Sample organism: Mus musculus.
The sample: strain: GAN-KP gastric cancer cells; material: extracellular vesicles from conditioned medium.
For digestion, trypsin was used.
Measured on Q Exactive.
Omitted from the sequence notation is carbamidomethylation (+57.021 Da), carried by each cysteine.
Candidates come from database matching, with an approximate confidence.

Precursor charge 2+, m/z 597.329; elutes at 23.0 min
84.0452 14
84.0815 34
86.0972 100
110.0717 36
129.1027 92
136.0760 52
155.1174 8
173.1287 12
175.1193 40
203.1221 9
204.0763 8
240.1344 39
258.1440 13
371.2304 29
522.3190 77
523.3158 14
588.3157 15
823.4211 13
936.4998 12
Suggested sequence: EKIWDPIHR
Reliability: 0.98
Elemental formula: C55H84N16O14 | Theoretical neutral mass: 1192.6353 Da | Share of listed intensity explained: 68% | Backbone bonds with an ion: 4 of 8 | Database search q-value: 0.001 | Residues the ladder does not order: E1-K2, W4-D5, P6-H8
Marked peaks: {"imm. E-H2O": 84.0452, "imm. K-NH3": 84.0815, "imm. L/I": 86.0972, "imm. H": 110.0717, "y_1": 175.1193, "b_2-H2O": 240.1344, "b_2": 258.1440, "b_3": 371.2304, "y_4": 522.3190, "precursor-H2O 2+": 588.3157, "y_6": 823.4211, "y_7": 936.4998}